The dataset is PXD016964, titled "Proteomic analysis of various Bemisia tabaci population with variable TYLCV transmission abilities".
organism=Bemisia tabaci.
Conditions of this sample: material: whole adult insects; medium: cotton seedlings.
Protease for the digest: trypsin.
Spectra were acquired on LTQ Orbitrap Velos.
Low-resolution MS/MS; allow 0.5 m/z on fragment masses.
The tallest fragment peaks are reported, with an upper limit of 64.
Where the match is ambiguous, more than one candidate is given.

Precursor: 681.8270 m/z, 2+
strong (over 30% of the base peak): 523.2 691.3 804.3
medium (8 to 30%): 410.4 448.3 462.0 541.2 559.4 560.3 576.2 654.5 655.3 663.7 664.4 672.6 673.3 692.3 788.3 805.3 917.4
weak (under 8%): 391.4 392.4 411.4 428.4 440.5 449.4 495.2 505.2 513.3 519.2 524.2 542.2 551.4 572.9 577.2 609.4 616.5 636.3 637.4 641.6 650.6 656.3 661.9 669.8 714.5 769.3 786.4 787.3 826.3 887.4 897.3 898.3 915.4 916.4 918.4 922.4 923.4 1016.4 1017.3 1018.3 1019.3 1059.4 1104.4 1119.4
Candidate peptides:
1. ENTTIIDGAGSER: 99%
PTMs: none | Formula: C54H91N17O24 | Theoretical neutral mass: 1361.6423 Da | Precursor mass error: -2.1 ppm | Intensity explained: 54% | Bonds covered: 7 of 12 | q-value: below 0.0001 | Neutral mass: 1361.639 Da
Marked peaks:
  804.3 y8
  691.3 y7
  672.6 precursor-H2O(2+)
  541.2 b5-H2O
  576.2 y6
  805.3 y8+i
  448.3 y4
  917.4 y9
  559.4 b5
  692.3 y7+i
  577.2 y6+i
  786.4 y8-H2O
  918.4 y9+i
  519.2 y5
  915.4 b9
  887.4 a9
  769.3 b7-H2O
  826.3 b8-H2O
  1059.4 b11
  916.4 b9+i
  449.4 y4+i